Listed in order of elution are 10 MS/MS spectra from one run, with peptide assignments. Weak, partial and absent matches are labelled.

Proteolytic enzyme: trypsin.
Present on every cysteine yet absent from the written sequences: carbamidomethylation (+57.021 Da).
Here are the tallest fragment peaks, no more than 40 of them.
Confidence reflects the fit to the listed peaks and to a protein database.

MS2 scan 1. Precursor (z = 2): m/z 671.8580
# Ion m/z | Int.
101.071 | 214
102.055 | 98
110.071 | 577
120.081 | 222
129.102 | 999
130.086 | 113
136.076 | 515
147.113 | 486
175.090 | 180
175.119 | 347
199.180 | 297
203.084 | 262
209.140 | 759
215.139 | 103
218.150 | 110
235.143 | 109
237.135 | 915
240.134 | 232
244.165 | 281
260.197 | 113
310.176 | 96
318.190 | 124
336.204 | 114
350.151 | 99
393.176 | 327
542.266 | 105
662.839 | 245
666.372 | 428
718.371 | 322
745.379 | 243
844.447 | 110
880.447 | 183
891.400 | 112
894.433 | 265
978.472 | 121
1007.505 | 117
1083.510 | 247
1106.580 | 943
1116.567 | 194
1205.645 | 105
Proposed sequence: HVVISAPAGNDLK, carrying a sodium ion in place of a proton (+21.982 Da) at an undetermined site (prob. 0.90)
Ion assignments: 129.102 y1-H2O+, 1106.580 y11+, 237.135 b2+, 209.140 a2+, 110.071 H immonium, 147.113 y1+, 894.433 y9+, 1083.510 b11+, 240.134 int(APA), 318.190 b3-H2O+, 1007.505 y10+, 336.204 b3+, 130.086 y1-NH3+, 260.197 y2+, 542.266 b11++, 1205.645 y12+

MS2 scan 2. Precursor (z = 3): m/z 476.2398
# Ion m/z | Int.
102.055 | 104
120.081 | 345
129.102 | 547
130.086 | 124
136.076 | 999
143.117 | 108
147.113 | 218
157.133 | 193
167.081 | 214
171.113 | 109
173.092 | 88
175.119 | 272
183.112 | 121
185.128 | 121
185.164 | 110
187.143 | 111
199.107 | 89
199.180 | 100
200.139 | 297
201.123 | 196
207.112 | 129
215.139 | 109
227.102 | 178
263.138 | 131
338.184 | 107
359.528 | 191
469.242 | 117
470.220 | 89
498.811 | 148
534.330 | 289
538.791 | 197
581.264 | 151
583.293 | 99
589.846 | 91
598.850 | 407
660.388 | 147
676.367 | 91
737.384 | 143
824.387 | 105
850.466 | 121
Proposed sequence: QMDLLDKNEYR picked at isotope +2 (prob. 0.75)
Ion assignments: 136.076 Y immonium, 175.119 y1+, 581.264 y4+, 469.242 y7++, 338.184 y2+, 824.387 y6+, 102.055 E immonium, 583.293 y9++

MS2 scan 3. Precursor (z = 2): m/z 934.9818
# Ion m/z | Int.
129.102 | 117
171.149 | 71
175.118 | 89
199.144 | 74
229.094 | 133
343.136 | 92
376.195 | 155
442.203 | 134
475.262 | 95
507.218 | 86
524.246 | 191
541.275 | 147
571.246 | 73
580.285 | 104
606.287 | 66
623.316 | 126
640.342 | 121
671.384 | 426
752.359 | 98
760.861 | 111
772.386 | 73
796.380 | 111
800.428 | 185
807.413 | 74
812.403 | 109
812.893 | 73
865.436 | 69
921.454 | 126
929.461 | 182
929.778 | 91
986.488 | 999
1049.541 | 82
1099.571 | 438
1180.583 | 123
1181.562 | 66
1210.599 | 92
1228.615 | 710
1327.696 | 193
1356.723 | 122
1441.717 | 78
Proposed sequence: VVNNNVEIGEEPVVNSR picked at isotope +1 (prob. 0.99)
PTMs: none | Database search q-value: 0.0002 | Order not shown by the fragments: P12-V13, N15-S16
Ion assignments: 986.488 y9+, 1228.615 y11+, 1099.571 y10+, 671.384 y6+, 1327.696 y12+, 524.246 b5-NH3+, 800.428 y7+, 929.461 y8+, 376.195 y3+, 541.275 b5+, 442.203 int(VNNN), 229.094 int(NN), 623.316 b6-NH3+, 640.342 b6+, 752.359 b7-NH3+, 475.262 y4+, 1210.599 y11-H2O+, 343.136 int(NNN), 175.118 y1+, 1441.717 y13+, 199.144 b2+, 171.149 a2+, 865.436 b8-NH3+

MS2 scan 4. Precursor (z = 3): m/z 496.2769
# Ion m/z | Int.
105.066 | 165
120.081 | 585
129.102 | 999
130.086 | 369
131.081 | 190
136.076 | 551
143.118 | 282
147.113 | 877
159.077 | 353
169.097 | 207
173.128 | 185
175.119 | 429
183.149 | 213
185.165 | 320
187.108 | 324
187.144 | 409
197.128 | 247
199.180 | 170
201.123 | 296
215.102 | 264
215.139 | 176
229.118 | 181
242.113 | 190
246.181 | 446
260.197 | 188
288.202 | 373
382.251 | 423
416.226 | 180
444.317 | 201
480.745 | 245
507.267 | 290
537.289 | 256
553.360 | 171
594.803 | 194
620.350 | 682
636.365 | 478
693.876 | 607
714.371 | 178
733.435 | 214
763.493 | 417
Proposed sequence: VDGQEELKLVEVK picked at isotope +1 (prob. 0.85)
PTMs: none | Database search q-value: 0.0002 | Order not shown by the fragments: G3-E11
Ion assignments: 129.102 y1-H2O+, 147.113 y1+, 693.876 y12++, 636.365 y11++, 246.181 y2+, 130.086 y1-NH3+, 187.108 a2+, 215.102 b2+

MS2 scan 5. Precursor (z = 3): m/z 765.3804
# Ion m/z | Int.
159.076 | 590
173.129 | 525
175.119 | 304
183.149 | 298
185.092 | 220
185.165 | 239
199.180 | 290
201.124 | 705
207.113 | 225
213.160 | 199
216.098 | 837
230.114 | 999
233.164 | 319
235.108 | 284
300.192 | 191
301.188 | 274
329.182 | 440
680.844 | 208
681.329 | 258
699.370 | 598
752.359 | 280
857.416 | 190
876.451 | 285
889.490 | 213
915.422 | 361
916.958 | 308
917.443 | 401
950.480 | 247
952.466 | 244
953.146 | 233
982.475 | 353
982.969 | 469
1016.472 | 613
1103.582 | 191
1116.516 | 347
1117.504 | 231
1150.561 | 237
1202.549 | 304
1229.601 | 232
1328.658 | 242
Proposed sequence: TGAVMSYMNYGIKPDIVSM(ox)AK picked at isotope +2 (prob. 0.70) or TGAVMSYMN(deam)YGIKPDIVSM(ox)AK picked at isotope +1 (prob. 0.05)
Deamidation and a 13C precursor both add about 1 Da.
Ion assignments under the best match: 230.114 b3+, 201.124 y2-NH3+, 159.076 b2+, 982.969 y17++ isotope, 329.182 b4+, 982.475 y17++, 916.958 y16++, 876.451 y8+, 301.188 a4+, 300.192 int(IVS)

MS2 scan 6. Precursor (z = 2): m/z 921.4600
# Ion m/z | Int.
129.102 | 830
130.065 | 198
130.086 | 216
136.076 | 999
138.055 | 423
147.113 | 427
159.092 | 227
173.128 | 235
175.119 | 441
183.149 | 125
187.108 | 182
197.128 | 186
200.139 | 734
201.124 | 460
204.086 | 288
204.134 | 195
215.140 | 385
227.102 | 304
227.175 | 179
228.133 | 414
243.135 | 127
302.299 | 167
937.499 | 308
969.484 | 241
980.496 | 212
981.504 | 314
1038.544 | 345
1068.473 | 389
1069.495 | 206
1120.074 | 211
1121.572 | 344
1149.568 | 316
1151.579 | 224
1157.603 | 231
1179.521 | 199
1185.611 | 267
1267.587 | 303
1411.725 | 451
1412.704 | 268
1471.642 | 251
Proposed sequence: LDSNPEFTSSVIAAYAR picked at isotope +1 (prob. 0.85)
PTMs: none | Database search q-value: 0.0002 | Order not shown by the fragments: L1-E6, S9-A16
Ion assignments: 136.076 Y immonium, 201.124 a2+, 175.119 y1+, 1038.544 y10+, 937.499 y9+, 1185.611 y11+

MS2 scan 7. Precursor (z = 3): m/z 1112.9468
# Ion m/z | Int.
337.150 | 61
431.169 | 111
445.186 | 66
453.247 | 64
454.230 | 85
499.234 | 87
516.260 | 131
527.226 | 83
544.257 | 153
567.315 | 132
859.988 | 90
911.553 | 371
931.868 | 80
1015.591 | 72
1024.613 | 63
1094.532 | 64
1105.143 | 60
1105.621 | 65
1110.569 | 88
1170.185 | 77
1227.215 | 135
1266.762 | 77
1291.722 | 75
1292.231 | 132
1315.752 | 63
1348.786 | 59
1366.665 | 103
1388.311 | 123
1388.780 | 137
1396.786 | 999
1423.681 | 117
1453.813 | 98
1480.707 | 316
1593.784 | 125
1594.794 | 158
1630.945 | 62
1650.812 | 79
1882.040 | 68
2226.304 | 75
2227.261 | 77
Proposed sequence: VGNCLPLENIPVGTQIHNIELLPGKGGQLVR picked at isotope +1 (prob. 0.90)
PTMs: only the fixed ones | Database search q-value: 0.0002 | Order not shown by the fragments: V1-C4, P6-L7, P11-V12, G13-I16, H17-I19, E20-L21, P23-R31
Ion assignments: 1396.786 y26++, 911.553 y9+, 544.257 b5+, 1227.215 y23++, 567.315 int(PLENI), 1292.231 y24++ isotope, 516.260 a5+, 431.169 b4+, 1110.569 b10+, 454.230 int(PLEN), 527.226 b5-NH3+, 1170.185 y22++, 1266.762 y12+, 1291.722 y24++, 2226.304 y21+, 1015.591 y19++, 445.186 int(GNCL), 1024.613 y10+, 1630.945 y15+, 1105.143 y21-NH3++

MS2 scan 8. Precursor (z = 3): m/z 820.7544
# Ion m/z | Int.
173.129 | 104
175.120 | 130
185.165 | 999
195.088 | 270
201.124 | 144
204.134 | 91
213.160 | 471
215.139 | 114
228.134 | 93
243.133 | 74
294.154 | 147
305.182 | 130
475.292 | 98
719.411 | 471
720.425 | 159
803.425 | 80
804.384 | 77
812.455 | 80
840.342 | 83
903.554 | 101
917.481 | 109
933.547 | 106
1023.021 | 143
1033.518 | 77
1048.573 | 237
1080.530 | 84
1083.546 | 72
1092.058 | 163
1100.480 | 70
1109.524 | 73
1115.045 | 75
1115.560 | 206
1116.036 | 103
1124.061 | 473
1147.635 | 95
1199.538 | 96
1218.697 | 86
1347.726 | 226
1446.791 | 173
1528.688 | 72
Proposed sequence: IVSDGTDNHLM(ox)LVDLTPFGLTGK picked at isotope +1 (prob. 0.95)
PTMs: oxidation on M11 | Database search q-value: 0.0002 | Order not shown by the fragments: I1-V2, G5-M11, L15-T16, P17-F18, G19-L20, G22-K23
Ion assignments: 185.165 a2+, 1124.061 y21++, 719.411 y7+, 213.160 b2+, 1048.573 y10+, 1092.058 y21-CH4SO++, 201.124 y4-NH3++, 1023.021 y19++, 305.182 y3+, 215.139 int(LT), 933.547 y9+, 475.292 y5+, 1199.538 b11+, 1147.635 y11+, 204.134 y2+, 1080.530 y20++, 803.425 y8-NH3+, 1115.045 y21-H2O++

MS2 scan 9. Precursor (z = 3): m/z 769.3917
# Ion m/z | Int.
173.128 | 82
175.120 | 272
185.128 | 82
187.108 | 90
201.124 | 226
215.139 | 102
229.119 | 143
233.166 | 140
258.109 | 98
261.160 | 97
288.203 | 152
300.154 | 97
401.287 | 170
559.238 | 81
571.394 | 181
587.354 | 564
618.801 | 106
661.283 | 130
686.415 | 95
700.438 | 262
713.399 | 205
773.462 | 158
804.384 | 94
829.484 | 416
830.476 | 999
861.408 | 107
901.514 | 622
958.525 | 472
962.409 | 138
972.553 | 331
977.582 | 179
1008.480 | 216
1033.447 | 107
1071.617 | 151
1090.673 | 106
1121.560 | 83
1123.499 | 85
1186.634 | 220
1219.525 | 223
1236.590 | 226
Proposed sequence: GIDM(ox)EVETAAADLAAGSDAVILR picked at isotope +2 (prob. 0.98)
PTMs: oxidation on M4 | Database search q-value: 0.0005 | Order not shown by the fragments: G1-V6, E7-A9, A11-D12, A19-V20
Ion assignments: 830.476 y8+, 901.514 y9+, 972.553 y10+, 175.120 y1+, 201.124 int(ID-CO), 1219.525 b12+, 571.394 y5+, 401.287 y3+, 773.462 y7+, 288.203 y2+, 229.119 int(ID), 962.409 b9+, 661.283 b6+, 1033.447 b10+, 258.109 int(AAD), 300.154 int(ADL), 686.415 y6+, 185.128 int(LA)

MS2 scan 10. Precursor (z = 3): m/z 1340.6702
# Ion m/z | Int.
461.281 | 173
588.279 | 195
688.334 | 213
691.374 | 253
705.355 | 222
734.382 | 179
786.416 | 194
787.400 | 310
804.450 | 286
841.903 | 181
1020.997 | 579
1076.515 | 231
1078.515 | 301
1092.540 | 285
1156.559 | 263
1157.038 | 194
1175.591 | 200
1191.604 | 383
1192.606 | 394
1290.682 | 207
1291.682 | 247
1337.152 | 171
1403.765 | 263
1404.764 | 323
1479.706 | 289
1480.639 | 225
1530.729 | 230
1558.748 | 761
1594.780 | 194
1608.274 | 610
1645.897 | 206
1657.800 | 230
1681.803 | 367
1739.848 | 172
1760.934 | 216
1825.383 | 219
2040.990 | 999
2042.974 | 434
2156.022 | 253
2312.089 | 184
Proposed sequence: AVSIGNYVVGTGIDTFLGVDPYVSGSSEMGELLTEGTRK picked at isotope +1 (prob. 0.90)
PTMs: none | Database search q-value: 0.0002 | Order not shown by the fragments: A1-Y7, G10-T11, G12-D14, T15-F16, G18-V19, P21-V23, S24-L32, T34-E35, G36-K39
Ion assignments: 2040.990 y19+, 1558.748 y30++, 1608.274 y31++, 1020.997 y19++, 1681.803 y16+, 787.400 b8-NH3+, 1078.515 y20++, 1479.706 y28++, 804.450 y7+, 1156.559 y22++, 691.374 y6+, 2156.022 y20+, 1657.800 y32++, 705.355 b7+, 688.334 b7-NH3+, 786.416 b8-H2O+, 1594.780 b16+, 2312.089 y22+, 461.281 y4+, 1337.152 y25++